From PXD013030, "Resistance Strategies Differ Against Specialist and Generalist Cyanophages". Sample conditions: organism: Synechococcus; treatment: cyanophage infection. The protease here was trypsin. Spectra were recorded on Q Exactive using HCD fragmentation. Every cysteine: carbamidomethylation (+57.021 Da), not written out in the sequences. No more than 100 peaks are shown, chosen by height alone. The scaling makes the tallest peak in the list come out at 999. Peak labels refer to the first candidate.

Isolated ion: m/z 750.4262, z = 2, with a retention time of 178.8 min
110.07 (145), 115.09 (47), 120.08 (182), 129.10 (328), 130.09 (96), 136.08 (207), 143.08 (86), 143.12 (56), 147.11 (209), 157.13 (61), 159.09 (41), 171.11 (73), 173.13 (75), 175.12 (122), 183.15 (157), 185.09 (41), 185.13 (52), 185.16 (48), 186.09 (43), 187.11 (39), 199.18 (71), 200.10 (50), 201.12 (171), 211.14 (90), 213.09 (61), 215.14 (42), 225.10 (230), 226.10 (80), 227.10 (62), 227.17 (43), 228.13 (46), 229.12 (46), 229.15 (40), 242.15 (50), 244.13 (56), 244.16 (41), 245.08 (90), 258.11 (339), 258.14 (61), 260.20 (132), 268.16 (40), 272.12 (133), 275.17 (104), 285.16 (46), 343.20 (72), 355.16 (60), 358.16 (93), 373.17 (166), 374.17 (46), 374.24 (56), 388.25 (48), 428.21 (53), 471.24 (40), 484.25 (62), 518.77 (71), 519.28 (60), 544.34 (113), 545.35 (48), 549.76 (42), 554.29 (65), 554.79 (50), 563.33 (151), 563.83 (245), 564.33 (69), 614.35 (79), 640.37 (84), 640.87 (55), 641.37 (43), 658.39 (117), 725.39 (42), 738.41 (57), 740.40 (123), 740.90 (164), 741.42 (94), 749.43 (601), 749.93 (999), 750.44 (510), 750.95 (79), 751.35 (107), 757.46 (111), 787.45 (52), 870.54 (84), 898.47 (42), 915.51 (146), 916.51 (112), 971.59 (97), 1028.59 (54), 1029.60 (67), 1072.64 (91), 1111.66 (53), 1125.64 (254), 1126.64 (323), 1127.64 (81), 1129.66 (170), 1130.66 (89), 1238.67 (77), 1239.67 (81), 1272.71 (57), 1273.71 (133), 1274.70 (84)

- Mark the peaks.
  {"258.11": "b3", "129.10": "y1-H2O", "147.11": "y1", "1129.66": "y11", "658.39": "y6", "544.34": "y5", "757.46": "y7", "275.17": "y2", "971.59": "y9", "130.09": "y1-NH3", "741.42": "parent-H2O²⁺", "1072.64": "y10", "1130.66": "y11 13C", "143.08": "b2", "870.54": "y8", "258.14": "y2-NH3", "374.24": "y3", "1111.66": "y11-H2O", "428.21": "b5", "545.35": "y5 13C", "115.09": "a2", "285.16": "internal-NGL", "725.39": "b8-H2O"}

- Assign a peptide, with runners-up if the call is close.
  AADLGTTLVNGLVQK
Chance of being right: 99%

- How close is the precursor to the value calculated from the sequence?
  Compared with the calculated m/z (750.4250), the error amounts to +1.6 ppm.

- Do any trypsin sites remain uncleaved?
  Zero.

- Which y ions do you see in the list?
  y1, y2, y3, y5, y6, y7, y8, y9, y10 and y11.

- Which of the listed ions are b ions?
  b2, b3 and b5.